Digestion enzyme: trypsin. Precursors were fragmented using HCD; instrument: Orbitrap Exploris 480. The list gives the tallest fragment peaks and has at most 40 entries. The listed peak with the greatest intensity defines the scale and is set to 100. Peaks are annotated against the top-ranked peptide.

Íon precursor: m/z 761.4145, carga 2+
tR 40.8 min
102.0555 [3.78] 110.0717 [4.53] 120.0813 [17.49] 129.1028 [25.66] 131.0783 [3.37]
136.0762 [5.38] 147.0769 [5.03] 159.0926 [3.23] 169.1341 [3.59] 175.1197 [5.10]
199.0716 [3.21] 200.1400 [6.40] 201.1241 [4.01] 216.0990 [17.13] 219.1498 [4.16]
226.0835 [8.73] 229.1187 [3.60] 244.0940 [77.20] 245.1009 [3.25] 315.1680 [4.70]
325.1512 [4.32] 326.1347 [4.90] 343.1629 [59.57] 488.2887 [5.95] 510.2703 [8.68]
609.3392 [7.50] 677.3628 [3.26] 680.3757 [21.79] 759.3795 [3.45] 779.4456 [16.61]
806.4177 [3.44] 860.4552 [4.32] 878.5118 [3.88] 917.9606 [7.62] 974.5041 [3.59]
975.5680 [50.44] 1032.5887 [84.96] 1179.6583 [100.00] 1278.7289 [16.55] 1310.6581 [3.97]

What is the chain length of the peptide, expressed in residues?
It contains 14 residues.

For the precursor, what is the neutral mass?
Neutral mass: 1520.814 Da; formula: (m/z − 1.00728) × 2.

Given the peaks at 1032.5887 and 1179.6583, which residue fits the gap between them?
Taking the difference yields 147.0696, in agreement with phenylalanine (F), residue mass 147.0684.

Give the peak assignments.
m/z 175.1197: y1
m/z 510.2703: y4
m/z 609.3392: y5
m/z 680.3757: y6
m/z 779.4456: y7
m/z 878.5118: y8
m/z 975.5680: y9
m/z 488.2887: y9^2+
m/z 1032.5887: y10
m/z 1179.6583: y11
m/z 1278.7289: y12
m/z 244.0940: b2
m/z 343.1629: b3
m/z 226.0835: b2-H2O
m/z 325.1512: b3-H2O
m/z 326.1347: b3-NH3
m/z 216.0990: a2
m/z 315.1680: a3
m/z 201.1241: internal EV-CO
m/z 229.1187: internal EV
m/z 102.0555: imm E
m/z 120.0813: imm F

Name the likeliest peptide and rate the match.
NEVFGPVVAVFSTR (confidence 99%)